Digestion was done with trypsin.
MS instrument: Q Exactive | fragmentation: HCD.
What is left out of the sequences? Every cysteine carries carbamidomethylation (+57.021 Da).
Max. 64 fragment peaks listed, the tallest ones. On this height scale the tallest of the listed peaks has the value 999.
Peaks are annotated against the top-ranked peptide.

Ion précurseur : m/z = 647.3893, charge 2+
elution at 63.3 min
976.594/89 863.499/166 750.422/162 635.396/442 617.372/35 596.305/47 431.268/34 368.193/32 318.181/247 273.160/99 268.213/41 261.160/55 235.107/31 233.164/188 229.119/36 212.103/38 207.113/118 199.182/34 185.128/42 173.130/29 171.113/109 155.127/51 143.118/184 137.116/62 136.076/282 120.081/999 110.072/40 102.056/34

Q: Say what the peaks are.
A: 120.08 [Imm-F], 137.12 [y1-H2O], 143.12 [a2], 155.13 [y1], 171.11 [b2], 212.10 [internal PN], 229.12 [internal ID], 233.16 [internal LF-CO], 261.16 [internal LF], 268.21 [y2], 318.18 [b3], 368.19 [internal PNGV], 431.27 [b4], 635.40 [y6], 750.42 [y7], 863.50 [y8], 976.59 [y9]

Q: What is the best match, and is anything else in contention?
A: GLFIIDPNGVIK(+8.01)
How sure: high

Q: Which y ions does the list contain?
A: y1, y2, y6, y7, y8 and y9.

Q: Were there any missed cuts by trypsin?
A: Zero.

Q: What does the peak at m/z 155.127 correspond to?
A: The peak at m/z 155.127 is y1: the last residue (K), charge 1+.